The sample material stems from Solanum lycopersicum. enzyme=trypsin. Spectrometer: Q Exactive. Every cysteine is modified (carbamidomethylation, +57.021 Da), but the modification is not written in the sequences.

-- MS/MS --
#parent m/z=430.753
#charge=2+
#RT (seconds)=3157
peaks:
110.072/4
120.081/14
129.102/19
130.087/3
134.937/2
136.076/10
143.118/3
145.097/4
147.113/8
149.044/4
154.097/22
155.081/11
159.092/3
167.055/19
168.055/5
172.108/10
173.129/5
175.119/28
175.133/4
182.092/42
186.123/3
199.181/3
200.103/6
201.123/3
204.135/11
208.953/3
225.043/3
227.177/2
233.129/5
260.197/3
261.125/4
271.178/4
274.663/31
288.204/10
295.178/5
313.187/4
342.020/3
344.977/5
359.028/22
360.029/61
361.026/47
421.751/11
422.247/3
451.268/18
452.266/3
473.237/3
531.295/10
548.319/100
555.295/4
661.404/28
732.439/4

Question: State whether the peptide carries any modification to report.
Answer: No reportable modification.

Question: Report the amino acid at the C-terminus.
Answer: The residue is arginine (R).

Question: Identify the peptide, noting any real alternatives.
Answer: QALPYIR
Match probability: 99%
Alternatives: none

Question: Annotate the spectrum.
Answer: {"175.119": "y1+", "288.204": "y2+", "451.268": "y3+", "548.319": "y4+", "274.663": "y4++", "661.404": "y5+", "732.439": "y6+", "200.103": "b2+", "313.187": "b3+", "271.178": "y2-NH3+", "531.295": "y4-NH3+", "182.092": "b2-H2O+", "295.178": "b3-H2O+", "555.295": "b5-H2O+", "172.108": "a2+", "421.751": "prec-H2O++", "233.129": "internal-PY-CO", "261.125": "internal-PY", "136.076": "imm Y"}

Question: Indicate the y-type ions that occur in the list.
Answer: y1, y2, y3, y4, y5 and y6.

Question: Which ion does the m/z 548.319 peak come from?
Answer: m/z 548.319 is labelled y4+, which refers to the last 4 residues (PYIR), charge 1+.